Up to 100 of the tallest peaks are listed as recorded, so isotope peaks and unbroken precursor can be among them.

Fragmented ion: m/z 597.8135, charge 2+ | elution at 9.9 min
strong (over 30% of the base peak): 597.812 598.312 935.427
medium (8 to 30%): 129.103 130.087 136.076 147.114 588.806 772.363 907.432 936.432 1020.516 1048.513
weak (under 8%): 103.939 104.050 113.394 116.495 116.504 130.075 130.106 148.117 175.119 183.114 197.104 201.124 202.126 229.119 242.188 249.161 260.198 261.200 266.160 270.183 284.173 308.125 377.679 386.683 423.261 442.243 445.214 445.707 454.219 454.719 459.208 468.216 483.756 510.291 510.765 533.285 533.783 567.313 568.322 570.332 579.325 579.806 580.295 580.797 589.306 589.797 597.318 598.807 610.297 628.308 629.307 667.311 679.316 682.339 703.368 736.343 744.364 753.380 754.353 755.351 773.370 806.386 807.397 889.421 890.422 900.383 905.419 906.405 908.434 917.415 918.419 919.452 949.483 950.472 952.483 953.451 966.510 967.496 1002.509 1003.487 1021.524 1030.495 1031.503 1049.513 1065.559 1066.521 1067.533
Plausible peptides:
  EVGRADGSYIK | confident
Modified residues: none
Formula: C51H83N15O18
Monoisotopic mass: 1193.6041 Da
Cleavages seen: 9 of 10
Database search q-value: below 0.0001
Protein: Large ribosomal subunit protein uL14 (rplN, A0A4P6HMI7)
Position in protein: 68-78
Order not shown by the fragments: G3-R4
Ion assignments:
147.114	y1
260.198	y2
423.261	y3
510.291	y4
567.313	y5
682.339	y6
753.380	y7
966.510	y9
483.756	y9++
1065.559	y10
533.285	y10++
229.119	b2
442.243	b4
628.308	b6
772.363	b8
386.683	b8++
935.427	b9
468.216	b9++
1048.513	b10
129.103	y1-H2O
130.087	y1-NH3
242.188	y2-H2O
736.343	y7-NH3
949.483	y9-NH3
610.297	b6-H2O
667.311	b7-H2O
754.353	b8-H2O
377.679	b8-H2O++
917.415	b9-H2O
459.208	b9-H2O++
1030.495	b10-H2O
201.124	a2
744.364	a8
907.432	a9
1020.516	a10
588.806	precursor-H2O++
597.812	precursor++
308.125	internal GSY
136.076	imm. Y
130.106	y1-H2O isotope
148.117	y1 isotope
202.126	a2 isotope
261.200	y2 isotope
533.783	y10++ isotope
568.322	y5 isotope
589.306	precursor-H2O++ isotope
598.312	precursor++ isotope
629.307	b6 isotope
755.351	b8-H2O isotope
773.370	b8 isotope
908.434	a9 isotope
918.419	b9-H2O isotope
936.432	b9 isotope
1021.524	a10 isotope
1031.503	b10-H2O isotope
1049.513	b10 isotope

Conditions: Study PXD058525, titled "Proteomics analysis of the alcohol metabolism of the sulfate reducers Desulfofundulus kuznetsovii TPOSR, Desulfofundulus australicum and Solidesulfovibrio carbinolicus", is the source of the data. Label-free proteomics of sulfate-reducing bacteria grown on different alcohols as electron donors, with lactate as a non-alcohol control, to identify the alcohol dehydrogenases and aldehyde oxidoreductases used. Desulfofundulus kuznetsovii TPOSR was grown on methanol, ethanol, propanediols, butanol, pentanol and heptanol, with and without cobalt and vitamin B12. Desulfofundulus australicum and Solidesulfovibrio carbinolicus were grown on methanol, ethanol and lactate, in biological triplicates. Conditions of this sample: material: cells; genotype: wild type; treatment: electron donor: ethanol; dose: 20 mM; medium: sulfate basal medium with cobalt and vitamin B12; time: mid-exponential phase. The peptides result from digestion with trypsin. The spectra come from Orbitrap Exploris 480, and fragmentation was by HCD.